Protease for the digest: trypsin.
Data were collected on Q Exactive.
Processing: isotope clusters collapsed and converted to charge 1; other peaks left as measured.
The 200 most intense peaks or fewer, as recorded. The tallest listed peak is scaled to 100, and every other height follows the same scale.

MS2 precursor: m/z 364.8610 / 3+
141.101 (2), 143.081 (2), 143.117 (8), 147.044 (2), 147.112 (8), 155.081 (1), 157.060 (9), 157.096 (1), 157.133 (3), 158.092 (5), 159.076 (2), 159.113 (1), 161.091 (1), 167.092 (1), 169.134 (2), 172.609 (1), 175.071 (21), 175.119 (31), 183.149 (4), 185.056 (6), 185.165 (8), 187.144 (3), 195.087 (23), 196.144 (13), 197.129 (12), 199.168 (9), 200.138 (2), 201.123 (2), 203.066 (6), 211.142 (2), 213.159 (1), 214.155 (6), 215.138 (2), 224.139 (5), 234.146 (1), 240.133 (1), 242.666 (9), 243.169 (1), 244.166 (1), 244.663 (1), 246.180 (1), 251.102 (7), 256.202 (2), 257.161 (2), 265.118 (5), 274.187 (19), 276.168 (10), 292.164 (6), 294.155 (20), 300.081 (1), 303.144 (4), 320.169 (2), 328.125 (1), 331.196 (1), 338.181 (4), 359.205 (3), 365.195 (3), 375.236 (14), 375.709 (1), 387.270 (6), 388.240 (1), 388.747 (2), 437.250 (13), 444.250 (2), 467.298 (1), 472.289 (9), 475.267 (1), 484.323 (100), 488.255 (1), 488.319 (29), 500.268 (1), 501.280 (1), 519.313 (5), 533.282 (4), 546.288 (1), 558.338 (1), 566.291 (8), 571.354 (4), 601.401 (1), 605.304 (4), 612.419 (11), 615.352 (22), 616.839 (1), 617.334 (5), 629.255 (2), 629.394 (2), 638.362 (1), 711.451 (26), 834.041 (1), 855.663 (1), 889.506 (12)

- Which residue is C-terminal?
  Arginine (R)

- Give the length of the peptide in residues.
  9 residues in total.

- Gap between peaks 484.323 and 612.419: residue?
  The step is 128.096; lysine (K) has residue mass 128.095 and matches it.

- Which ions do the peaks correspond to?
  175.119 [y(1)] | 274.187 [y(2)] | 387.270 [y(3)] | 484.323 [y(4)] | 242.666 [y(4)++] | 612.419 [y(5)] | 388.240 [y(6)++] | 203.066 [b(2)] | 158.092 [y(1)-NH3] | 257.161 [y(2)-NH3] | 467.298 [y(4)-NH3] | 185.056 [b(2)-H2O] | 300.081 [b(3)-H2O] | 175.071 [a(2)] | 243.169 [y(4)++ isotope]

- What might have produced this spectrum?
  DSDYKPIVR
Match probability: 0.99

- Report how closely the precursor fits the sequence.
  The mass error is 0.0 ppm, as the calculated m/z is 364.8610.

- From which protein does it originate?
  Bms1-type G domain-containing protein (CELE_Y61A9LA.10, Q9N306), residues 920 to 928.